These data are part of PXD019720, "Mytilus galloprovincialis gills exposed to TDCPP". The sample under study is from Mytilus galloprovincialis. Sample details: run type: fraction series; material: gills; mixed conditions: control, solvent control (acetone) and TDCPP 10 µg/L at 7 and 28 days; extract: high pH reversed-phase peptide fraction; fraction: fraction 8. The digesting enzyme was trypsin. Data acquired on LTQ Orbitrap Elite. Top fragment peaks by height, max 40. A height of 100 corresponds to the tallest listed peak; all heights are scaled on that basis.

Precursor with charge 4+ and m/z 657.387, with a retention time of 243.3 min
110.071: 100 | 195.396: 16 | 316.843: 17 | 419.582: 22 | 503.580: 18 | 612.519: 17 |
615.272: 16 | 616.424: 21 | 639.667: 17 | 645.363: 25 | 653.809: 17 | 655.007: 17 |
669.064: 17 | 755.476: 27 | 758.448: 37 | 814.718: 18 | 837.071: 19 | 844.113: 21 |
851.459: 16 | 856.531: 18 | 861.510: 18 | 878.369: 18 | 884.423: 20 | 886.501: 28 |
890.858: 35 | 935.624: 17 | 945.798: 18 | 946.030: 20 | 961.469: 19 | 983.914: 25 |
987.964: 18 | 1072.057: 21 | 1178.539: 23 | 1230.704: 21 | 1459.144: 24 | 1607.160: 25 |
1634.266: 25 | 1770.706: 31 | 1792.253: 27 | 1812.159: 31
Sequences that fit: {"(+229.16)-ALILDTIHAIDVVHQLLQAGTR": "60%"}
Measured neutral mass: 2625.519 Da
Marked peaks: 110.071 is imm H, 645.363 is y6, 755.476 is b5, 758.448 is y7, 856.531 is b6, 886.501 is y8